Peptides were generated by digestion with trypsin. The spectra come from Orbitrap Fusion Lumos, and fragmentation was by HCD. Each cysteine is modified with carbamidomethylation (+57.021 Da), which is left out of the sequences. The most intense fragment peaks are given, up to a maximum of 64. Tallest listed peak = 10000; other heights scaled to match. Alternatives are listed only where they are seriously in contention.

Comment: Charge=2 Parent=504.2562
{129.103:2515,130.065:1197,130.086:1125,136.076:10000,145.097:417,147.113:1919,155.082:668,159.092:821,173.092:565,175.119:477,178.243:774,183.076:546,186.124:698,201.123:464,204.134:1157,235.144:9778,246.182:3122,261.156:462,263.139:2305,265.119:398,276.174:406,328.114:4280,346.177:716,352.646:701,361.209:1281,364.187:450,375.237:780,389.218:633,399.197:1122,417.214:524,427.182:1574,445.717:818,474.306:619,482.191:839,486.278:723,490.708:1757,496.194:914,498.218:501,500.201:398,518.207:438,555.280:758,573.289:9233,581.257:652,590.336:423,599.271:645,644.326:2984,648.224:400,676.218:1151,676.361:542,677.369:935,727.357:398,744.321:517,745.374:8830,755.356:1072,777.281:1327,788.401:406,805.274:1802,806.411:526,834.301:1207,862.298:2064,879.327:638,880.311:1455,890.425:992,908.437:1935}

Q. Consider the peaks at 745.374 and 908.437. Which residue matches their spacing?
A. The gap amounts to 163.063; the matching residue is tyrosine (Y) at residue mass 163.063.

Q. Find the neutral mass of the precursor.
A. 1006.498 Da, calculated as (m/z − 1.00728) × 2.

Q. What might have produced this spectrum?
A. VYTAPDDVK, almost certain, 99%

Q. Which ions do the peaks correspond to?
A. 136.076 is imm. Y | 235.144 is a2 | 573.289 is y5 | 745.374 is y7 | 328.114 is int PDD | 246.182 is y2 | 644.326 is y6 | 129.103 is y1-H2O | 263.139 is b2 | 908.437 is y8 | 147.113 is y1 | 427.182 is int PDDV | 361.209 is y3 | 130.086 is y1-NH3 | 890.425 is y8-H2O | 445.717 is y8-H2O²⁺ | 555.280 is y5-H2O | 346.177 is b3-H2O | 155.082 is int TA-H2O | 173.092 is int TA | 417.214 is b4-H2O | 744.321 is b7-H2O | 364.187 is b3 | 145.097 is int TA-CO | 265.119 is int YT | 727.357 is y7-H2O

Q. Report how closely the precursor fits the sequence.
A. m/z (calc) = 504.2558; error = +0.7 ppm.

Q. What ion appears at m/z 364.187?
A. m/z 364.187: b3, the first 3 residues (VYT), charge 1+.